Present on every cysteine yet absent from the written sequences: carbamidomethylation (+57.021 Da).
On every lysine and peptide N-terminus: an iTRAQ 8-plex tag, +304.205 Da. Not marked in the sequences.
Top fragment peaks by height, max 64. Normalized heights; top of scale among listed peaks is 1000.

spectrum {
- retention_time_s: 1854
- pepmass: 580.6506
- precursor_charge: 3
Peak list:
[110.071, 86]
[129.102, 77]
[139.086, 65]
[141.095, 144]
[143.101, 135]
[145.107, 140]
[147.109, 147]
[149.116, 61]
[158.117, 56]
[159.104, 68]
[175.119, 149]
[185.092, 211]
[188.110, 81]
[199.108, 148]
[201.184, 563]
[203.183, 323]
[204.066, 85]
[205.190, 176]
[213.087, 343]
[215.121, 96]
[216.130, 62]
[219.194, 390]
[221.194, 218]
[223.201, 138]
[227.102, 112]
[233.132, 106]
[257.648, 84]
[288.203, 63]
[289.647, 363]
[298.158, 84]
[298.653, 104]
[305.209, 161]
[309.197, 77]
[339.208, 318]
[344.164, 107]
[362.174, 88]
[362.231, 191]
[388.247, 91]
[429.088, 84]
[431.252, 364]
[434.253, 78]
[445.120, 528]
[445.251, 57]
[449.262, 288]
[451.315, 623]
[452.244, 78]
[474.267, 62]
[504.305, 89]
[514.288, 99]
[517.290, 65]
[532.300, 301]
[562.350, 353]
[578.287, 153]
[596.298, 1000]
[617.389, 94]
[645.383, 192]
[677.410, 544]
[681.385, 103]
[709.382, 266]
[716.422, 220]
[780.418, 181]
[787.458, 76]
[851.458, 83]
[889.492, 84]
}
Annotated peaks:
305.21,cleaved tag
339.21,y_3²⁺
362.23,b_1
431.25,b_2-H2O
445.25,y_5²⁺
449.26,b_2
451.32,y_1
532.30,b_3-CH4SO
562.35,y_2-H2O
578.29,b_3-H2O
596.30,b_3
645.38,b_4-CH4SO
677.41,y_3
681.39,a_4
709.38,b_4
716.42,b_5-CH4SO
780.42,b_5
787.46,b_6-CH4SO
851.46,b_6
889.49,y_5
Rank 1: GSM(+15.99)IAAPDPEK, secure, 99%
Molecular formula: C61[13C]14H126N18[15N]2O24S; Calculated mass: 1738.9385 Da; Matched intensity: 46%; Measured neutral mass: 1738.930 Da; Stretches of unproven order: P7-D8, P9-E10

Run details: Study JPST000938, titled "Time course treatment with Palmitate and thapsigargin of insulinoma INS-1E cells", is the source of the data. Sample source (organism): Rattus rattus. Recorded for this sample: material: INS-1E insulinoma cells; strain: INS-1E. Enzyme: trypsin. The peptide ions were fragmented by HCD; the mass spectrometer was LTQ Orbitrap Velos.